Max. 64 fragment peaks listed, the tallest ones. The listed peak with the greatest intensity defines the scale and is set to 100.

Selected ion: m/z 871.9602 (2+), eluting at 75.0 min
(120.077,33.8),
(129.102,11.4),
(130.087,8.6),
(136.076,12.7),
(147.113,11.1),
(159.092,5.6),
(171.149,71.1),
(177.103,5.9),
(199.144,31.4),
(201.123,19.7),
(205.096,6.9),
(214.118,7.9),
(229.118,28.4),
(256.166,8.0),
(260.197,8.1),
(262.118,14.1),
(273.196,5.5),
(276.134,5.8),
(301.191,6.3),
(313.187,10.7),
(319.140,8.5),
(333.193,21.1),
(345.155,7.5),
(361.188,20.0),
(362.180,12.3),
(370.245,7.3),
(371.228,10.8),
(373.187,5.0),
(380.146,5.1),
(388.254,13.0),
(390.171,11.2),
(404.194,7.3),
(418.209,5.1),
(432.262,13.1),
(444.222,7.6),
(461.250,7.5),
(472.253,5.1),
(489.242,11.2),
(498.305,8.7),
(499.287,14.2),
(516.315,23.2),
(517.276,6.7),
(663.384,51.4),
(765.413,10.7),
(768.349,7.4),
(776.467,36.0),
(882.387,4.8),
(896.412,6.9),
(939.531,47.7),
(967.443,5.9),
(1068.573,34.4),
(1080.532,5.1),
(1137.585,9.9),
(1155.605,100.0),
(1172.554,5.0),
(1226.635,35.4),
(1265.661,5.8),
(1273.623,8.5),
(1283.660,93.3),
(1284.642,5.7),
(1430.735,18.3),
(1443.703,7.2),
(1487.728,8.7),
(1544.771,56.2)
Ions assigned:
129.102 y1-H2O+
130.087 y1-NH3+
136.076 imm. Y
147.113 y1+
171.149 a2+
177.103 int GF-CO
199.144 b2+
205.096 int GF
214.118 int VGG
256.166 b3+
260.197 y2+
262.118 int GGF
276.134 int FQ
313.187 b4+
319.140 int GGFG
361.188 int VGGF
370.245 y3-H2O+
371.228 y3-NH3+
380.146 int SEY
388.254 y3+
404.194 int FQQ
498.305 y4-H2O+
499.287 y4-NH3+
516.315 y4+
517.276 b6+
663.384 y5+
776.467 y6+
939.531 y7+
967.443 b10+
1068.573 y8+
1080.532 b11+
1137.585 y9-H2O+
1155.605 y9+
1226.635 y10+
1265.661 y11-H2O+
1283.660 y11+
1430.735 y12+
1544.771 y14+
Top candidate: VVGGFGASEYLFQQIK
Confidence: very strong, 99%
PTMs: none
Theoretical neutral mass: 1741.9039 Da
Precursor error: +1.1 ppm
Bonds covered: 14 of 15
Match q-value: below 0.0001
From protein: Uncharacterized protein (SMACR_01267, A0A8S9A063)
Position in protein: 541-556
Species: Sordaria macrospora
Order not fixed by the main ion series: none

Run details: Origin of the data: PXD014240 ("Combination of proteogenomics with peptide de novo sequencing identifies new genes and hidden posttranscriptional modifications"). The biological source of the sample is Sordaria macrospora. The sample: strain: R19027 (wild type); genotype: wild type; genome: PRJNA391581; material: mycelium; time: 7 days; medium: BMM liquid medium; method: trypsin digestion, pH 8. The digestion used trypsin.